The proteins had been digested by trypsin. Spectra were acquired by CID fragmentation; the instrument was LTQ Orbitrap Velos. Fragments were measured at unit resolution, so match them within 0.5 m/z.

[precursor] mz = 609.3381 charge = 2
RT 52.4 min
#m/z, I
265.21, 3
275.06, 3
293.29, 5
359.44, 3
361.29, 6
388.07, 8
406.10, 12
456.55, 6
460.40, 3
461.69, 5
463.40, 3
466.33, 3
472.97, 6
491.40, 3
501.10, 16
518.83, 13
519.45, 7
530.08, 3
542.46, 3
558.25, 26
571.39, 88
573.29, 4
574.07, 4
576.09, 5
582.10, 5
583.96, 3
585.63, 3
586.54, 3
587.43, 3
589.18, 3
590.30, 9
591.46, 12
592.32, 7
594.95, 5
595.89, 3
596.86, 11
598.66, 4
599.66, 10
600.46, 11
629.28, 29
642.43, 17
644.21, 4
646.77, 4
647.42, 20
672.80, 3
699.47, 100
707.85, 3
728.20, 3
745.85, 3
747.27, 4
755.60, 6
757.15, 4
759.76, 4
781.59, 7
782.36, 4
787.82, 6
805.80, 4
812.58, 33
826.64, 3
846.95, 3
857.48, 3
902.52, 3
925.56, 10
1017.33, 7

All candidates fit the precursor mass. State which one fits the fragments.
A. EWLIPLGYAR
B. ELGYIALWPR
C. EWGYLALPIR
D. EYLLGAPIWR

It's D: EYLLGAPIWR. Matched b and y ions stand at 3 for A, 6 for B, 1 for C and 13 for D.

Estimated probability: 0.99
Peak assignments:
699.47	y6
571.39	y4
812.58	y7
629.28	b6-H2O
558.25	b5-H2O
647.42	b6
642.43	y5
600.46	precursor-H2O++
925.56	y8
519.45	b4
361.29	y2
293.29	b2
491.40	a4
857.48	b8
265.21	a2